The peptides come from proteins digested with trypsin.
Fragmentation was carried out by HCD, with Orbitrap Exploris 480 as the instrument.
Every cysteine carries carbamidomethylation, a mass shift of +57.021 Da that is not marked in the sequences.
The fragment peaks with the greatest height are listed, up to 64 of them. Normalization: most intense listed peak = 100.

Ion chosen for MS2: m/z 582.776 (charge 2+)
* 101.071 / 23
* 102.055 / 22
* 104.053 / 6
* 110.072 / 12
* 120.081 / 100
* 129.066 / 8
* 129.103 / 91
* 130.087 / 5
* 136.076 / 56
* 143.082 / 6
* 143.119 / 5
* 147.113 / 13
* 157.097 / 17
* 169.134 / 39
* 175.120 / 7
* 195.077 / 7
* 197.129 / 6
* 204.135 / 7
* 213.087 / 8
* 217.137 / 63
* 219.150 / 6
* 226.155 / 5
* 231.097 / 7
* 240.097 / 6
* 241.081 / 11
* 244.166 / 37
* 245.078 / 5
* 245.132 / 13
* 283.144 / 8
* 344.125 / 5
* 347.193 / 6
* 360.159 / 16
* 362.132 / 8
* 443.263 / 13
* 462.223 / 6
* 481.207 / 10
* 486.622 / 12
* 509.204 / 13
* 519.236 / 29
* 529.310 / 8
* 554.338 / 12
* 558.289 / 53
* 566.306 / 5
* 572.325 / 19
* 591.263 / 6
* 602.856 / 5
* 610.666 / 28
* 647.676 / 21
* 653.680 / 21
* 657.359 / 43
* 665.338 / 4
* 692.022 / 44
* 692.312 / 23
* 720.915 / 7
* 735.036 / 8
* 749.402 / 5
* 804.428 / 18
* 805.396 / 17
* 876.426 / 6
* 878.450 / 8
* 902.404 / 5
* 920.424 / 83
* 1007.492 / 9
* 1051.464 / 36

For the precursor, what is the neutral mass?
Mass (neutral) 1163.537 Da, computed as (m/z − 1.00728) × 2.

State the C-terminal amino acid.
Lysine [K].

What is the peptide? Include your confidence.
1) IMDLTEDAEK (prob. 99%)

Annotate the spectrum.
{"102.055": "immonium E", "104.053": "immonium M", "129.103": "y1-H2O", "130.087": "y1-NH3", "147.113": "y1", "217.137": "a2", "245.132": "b2", "347.193": "y3", "360.159": "b3", "462.223": "y4", "591.263": "y5", "692.312": "y6", "805.396": "y7", "902.404": "y8-H2O", "920.424": "y8", "1051.464": "y9"}

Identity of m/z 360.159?
m/z 360.159 represents b3, namely the first 3 residues (IMD), charge 1+.

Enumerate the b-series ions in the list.
b2 and b3.

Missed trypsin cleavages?
No missed sites.